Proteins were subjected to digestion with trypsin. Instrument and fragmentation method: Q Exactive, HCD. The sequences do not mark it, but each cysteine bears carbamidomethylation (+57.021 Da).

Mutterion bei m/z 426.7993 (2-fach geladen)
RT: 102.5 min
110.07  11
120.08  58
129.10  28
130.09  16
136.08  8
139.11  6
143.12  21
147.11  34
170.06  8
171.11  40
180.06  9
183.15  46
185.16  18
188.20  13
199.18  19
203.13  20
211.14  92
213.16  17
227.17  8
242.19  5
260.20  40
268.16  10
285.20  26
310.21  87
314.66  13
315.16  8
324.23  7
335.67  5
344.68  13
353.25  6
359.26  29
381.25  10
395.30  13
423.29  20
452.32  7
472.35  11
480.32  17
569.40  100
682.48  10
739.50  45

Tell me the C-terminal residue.
Lysine, i.e. K.

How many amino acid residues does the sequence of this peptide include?
8 amino acid residues.

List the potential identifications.
LGLPLVLK
Confidence: fairly confident
Could also be: LGLPIVLK - doubtful
These differ only by I and L, which have the same mass.

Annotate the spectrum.
* 147.11 = y1
* 260.20 = y2
* 359.26 = y3
* 472.35 = y4
* 569.40 = y5
* 285.20 = y5++
* 682.48 = y6
* 739.50 = y7
* 171.11 = b2
* 381.25 = b4
* 129.10 = y1-H2O
* 130.09 = y1-NH3
* 242.19 = y2-H2O
* 143.12 = a2
* 353.25 = a4
* 268.16 = int(GLP)
* 310.21 = int(PLV)
* 324.23 = int(LPL)
* 423.29 = int(LPLV)

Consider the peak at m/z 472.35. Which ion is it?
The ion y4 gives the peak at m/z 472.35; it corresponds to the last 4 residues (LVLK), charge 1+.

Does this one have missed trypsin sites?
No.